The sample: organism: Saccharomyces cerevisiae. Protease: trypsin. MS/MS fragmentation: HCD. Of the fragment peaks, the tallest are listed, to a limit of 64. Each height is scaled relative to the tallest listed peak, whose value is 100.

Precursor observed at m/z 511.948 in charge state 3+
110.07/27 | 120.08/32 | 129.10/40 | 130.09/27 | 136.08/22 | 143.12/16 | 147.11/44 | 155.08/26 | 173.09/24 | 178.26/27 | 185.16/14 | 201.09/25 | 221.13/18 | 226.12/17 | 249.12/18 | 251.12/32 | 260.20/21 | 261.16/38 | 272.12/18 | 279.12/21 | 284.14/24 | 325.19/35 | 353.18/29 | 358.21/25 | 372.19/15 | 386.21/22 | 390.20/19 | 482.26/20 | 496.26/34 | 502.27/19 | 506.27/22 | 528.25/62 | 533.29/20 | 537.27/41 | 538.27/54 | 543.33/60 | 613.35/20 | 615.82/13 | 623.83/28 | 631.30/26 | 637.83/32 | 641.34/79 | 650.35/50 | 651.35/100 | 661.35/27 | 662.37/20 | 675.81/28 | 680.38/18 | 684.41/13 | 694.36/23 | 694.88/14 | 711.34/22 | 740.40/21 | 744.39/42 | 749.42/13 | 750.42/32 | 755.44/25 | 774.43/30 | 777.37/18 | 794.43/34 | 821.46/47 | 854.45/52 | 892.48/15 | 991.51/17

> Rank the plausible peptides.
RADAGGLVNHPWLK
Match confidence: almost certain

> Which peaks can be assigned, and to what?
mz,ion
110.07,imm H
129.10,y1-H2O
130.09,y1-NH3
147.11,y1
260.20,y2
496.26,b10²⁺
506.27,prec-NH3³⁺
528.25,b6
543.33,y4
613.35,a7
637.83,b12²⁺
641.34,b7
694.36,b13²⁺
740.40,b8
794.43,y6
854.45,b9
991.51,b10
Probable co-eluting peptide: EAAVLFENK [z=2] - b2 201.09, y2 261.16, b3 272.12, y3 390.20, y4 537.27, y5 650.35, y6 749.42